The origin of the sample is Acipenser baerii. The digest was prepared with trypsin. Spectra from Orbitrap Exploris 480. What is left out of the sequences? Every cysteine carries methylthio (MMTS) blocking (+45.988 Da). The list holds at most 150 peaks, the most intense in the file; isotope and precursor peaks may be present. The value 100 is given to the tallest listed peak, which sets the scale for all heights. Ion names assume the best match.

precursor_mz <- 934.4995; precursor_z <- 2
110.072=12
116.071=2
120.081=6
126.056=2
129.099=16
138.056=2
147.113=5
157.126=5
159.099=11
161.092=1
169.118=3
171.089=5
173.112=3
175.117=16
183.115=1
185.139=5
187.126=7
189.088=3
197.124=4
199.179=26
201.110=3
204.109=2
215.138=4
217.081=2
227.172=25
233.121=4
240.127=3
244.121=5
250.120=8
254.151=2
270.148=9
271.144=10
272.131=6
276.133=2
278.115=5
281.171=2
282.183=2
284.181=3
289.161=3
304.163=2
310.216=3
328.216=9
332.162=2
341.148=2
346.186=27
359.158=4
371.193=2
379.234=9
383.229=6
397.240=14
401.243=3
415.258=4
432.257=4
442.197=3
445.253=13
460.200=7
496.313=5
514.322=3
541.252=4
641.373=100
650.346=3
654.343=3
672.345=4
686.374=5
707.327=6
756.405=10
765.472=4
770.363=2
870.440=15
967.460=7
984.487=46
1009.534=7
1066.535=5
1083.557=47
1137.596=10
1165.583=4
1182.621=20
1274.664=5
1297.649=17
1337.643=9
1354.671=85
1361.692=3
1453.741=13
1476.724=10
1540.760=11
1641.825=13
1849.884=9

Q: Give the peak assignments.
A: y6 = 641.373, y13 = 1354.671, y10 = 1083.557, y9 = 984.487, y3 = 346.186, a2 = 199.179, b2 = 227.172, y11 = 1182.621, y12 = 1297.649, y1 = 175.117, y8 = 870.440, b4-H2O = 397.240, y4 = 445.253, y14 = 1453.741, y16 = 1641.825, y15 = 1540.760, y7 = 756.405, y13-NH3 = 1337.643, y9-NH3 = 967.460, y2-NH3 = 272.131, b5-H2O = 496.313, y10-NH3 = 1066.535, b7 = 686.374, internal IT = 215.138, b4 = 415.258, internal SVGD = 359.158, y11-NH3 = 1165.583, internal TS = 189.088, y2 = 289.161, b3-H2O = 310.216, internal ITSV = 401.243, b5 = 514.322, internal VGDV = 371.193, internal TS-CO = 161.092

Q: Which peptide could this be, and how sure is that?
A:
  LITSVGDVVNNDPVVGNR [0.99]

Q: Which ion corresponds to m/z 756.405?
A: m/z 756.405 is labelled y7, which refers to the last 7 residues (DPVVGNR), charge 1+.

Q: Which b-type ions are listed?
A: b2, b4, b5 and b7.

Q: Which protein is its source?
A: Alpha-1,4 glucan phosphorylase (PYGL, A0AAD8CXU4, Acipenser oxyrinchus), residues 618 to 635.

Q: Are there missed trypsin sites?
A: Count: 0.